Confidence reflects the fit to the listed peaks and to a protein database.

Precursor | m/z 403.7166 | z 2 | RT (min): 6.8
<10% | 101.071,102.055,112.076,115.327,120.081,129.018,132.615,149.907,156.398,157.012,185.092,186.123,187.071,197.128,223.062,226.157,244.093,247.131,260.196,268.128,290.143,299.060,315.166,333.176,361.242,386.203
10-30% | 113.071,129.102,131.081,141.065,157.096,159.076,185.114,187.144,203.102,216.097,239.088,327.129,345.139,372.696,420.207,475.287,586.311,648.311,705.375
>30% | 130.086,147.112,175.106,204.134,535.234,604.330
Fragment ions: 130.086: y1-NH3; 604.330: y5; 175.106: a2; 147.112: y1; 129.102: y1-H2O; 705.375: y6; 327.129: int. TEN-H2O; 475.287: y4; 203.102: b2; 345.139: int. TEN; 361.242: y3; 260.196: y2; 185.092: b2-H2O; 102.055: immonium E
Assignment: TTENTLK
Conf.: high, 99%
Modified residues: none
Formula: C33H59N9O14
Calculated mass: 805.4181 Da
Precursor mass error: +0.6 ppm
Explained intensity: 44%
Bonds covered: 6 of 6
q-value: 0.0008
Stretches of unproven order: none

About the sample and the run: The sample was obtained from Saccharomycopsis capsularis. Sample conditions: strain: NRRL Y-17639; genotype: wild type; material: cells; medium: YPD agar; time: vegetative growth, 3 days. Digestion of the proteins employed trypsin. The instrument in this experiment was Q Exactive; ions were fragmented by HCD.